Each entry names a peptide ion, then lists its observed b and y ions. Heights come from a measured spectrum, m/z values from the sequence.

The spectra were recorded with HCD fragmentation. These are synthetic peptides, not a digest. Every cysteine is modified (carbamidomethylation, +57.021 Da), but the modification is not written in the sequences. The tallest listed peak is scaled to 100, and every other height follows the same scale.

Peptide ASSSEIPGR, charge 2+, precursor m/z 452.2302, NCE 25
- 159.076|28 b2
- 175.119|2 y1
- 232.140|3 y2
- 246.108|2 b3
- 286.164|2 y5^2+
- 329.193|100 y3
- 329.680|5 y6^2+
- 333.140|2 b4
- 373.196|14 y7^2+
- 416.712|6 y8^2+
- 442.277|55 y4
- 462.183|8 b5
- 571.320|41 y5
- 575.267|4 b6
- 658.352|49 y6
- 745.384|68 y7
- 832.416|7 y8

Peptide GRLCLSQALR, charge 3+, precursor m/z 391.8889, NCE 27
- 175.119|40 y1
- 214.130|7 b2
- 244.126|14 b4^2+
- 244.153|2 y4^2+
- 287.669|5 y5^2+
- 288.203|30 y2
- 300.668|5 b5^2+
- 327.214|15 b3
- 344.184|20 b6^2+
- 359.240|100 y3
- 487.245|90 b4
- 487.299|87 y4
- 574.331|89 y5
- 600.329|45 b5
- 687.361|16 b6
- 815.419|5 b7

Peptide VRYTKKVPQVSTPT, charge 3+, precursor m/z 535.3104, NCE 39
- 120.066|2 y1
- 217.118|100 y2
- 256.177|5 b2
- 318.166|3 y3
- 388.742|7 b6^2+
- 419.240|2 b3
- 438.277|17 b7^2+
- 486.803|3 b8^2+
- 520.288|4 b4
- 542.822|2 y10^2+
- 550.832|10 b9^2+
- 600.367|6 b10^2+
- 643.883|3 b11^2+
- 648.383|12 b5
- 694.406|6 b12^2+
- 776.478|11 b6
- 875.546|10 b7
- 1100.657|1 b9

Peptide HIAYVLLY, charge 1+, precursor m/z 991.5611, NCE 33
- 182.081|4 y1
- 251.150|100 b2
- 322.187|54 b3
- 485.251|76 b4
- 584.319|92 b5
- 697.403|70 b6
- 810.487|20 b7

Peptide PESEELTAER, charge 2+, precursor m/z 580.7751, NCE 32
- 175.119|12 y1
- 227.103|43 b2
- 304.162|3 y2
- 314.135|11 b3
- 375.199|7 y3
- 443.177|4 b4
- 476.246|17 y4
- 572.220|2 b5
- 589.330|20 y5
- 685.304|2 b6
- 718.373|21 y6
- 786.352|1 b7
- 847.416|14 y7
- 934.448|100 y8
- 1063.490|38 y9